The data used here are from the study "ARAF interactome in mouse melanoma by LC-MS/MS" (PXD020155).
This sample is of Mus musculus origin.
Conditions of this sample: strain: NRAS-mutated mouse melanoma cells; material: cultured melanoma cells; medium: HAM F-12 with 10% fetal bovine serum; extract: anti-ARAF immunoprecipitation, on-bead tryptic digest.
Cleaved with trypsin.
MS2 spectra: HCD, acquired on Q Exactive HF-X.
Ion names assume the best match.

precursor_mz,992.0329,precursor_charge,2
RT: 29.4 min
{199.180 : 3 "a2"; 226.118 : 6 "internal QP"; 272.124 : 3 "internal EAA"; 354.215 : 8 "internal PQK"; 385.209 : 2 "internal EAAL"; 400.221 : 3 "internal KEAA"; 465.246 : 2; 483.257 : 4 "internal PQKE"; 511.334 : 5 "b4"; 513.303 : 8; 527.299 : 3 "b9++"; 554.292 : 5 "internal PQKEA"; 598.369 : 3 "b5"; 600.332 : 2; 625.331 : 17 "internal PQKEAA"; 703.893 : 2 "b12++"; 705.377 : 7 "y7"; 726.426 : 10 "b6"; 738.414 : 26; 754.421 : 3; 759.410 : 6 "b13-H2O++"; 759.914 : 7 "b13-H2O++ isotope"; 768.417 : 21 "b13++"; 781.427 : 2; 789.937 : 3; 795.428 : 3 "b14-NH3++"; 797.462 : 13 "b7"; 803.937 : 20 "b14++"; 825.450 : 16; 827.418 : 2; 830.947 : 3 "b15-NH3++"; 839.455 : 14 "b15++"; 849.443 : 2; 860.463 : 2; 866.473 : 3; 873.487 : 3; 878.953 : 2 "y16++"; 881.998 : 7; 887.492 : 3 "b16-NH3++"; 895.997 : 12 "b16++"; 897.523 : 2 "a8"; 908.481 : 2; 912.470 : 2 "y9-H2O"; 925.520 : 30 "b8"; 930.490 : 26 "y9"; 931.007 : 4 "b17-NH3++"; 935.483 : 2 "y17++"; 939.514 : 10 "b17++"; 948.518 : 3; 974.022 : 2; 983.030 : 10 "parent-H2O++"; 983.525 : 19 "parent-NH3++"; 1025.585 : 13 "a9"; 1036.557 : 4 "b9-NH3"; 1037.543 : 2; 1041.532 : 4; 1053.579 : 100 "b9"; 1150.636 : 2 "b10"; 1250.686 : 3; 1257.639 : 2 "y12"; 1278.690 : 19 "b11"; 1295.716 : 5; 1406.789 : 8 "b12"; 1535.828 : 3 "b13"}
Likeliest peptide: ILQRSQAQQPQKEAALSS
Posterior probability: 0.99
Other possibilities: none
Error: -1.6 ppm | Matched intensity: 82% | Cleavages seen: 16 of 17 | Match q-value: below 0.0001 | Source protein: Protein LSM12 (Lsm12, Q9D0R8) | Order not shown by the fragments: Q3-R4